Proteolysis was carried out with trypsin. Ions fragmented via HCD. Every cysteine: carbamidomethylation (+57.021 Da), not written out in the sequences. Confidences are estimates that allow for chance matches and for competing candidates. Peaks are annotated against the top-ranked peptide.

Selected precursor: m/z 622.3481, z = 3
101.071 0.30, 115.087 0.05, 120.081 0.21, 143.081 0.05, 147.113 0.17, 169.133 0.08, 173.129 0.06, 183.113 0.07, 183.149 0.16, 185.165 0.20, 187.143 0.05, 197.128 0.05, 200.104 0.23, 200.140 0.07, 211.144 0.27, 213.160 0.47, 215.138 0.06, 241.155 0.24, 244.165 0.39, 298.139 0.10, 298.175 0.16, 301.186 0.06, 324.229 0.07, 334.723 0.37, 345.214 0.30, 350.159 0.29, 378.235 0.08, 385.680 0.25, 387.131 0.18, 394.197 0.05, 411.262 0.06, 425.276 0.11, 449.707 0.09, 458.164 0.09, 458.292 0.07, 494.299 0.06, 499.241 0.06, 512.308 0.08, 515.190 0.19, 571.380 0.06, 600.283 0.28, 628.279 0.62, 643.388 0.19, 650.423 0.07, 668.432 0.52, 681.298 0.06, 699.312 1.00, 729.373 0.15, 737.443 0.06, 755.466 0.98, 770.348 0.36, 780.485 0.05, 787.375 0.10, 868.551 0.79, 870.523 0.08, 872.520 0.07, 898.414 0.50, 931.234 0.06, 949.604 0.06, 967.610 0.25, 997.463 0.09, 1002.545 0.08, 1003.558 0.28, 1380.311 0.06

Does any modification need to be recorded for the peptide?
Modifications to report: none.

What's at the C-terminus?
Lysine, written K.

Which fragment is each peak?
147.113: y1 +K, 244.165: y2 +P, 345.214: y3 +T, 458.292: y4 +L, 571.380: y5 +L, 668.432: y6 +P, 334.723: y6^2+, 755.466: y7 +S, 378.235: y7^2+, 868.551: y8 +I, 967.610: y9 +V, 387.131: b3 +CPE, 458.164: b4 +A, 515.190: b5 +G, 628.279: b6 +L, 699.312: b7 +A, 770.348: b8 +A, 898.414: b9 +Q, 997.463: b10 +V, 650.423: y6-H2O, 737.443: y7-H2O, 949.604: y9-H2O, 681.298: b7-H2O, 600.283: a6, 115.087: internal AA-CO, 143.081: internal AA, 183.149: internal PL-CO, 185.165: internal VI-CO, 187.143: internal LT-CO, 197.128: internal LT-H2O, 200.104: internal AQ, 211.144: internal PL, 213.160: internal VI, 215.138: internal LT, 298.139: internal PEA, 298.175: internal ISP, 324.229: internal PLL, 411.262: internal ISPL, 425.276: internal PLLT, 101.071: immonium Q

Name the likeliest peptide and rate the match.
CPEAGLAAQVISPLLTPK
Probability: 98%

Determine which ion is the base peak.
m/z 699.312, ion b7, the first 7 residues (CPEAGLA), charge 1+.

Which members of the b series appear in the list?
b3, b4, b5, b6, b7, b8, b9 and b10.

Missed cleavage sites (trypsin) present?
Zero missed sites.

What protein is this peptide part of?
Epidermal growth factor receptor kinase substrate 8-like protein 3 (EPS8L3, Q8TE67), residues 328 to 345.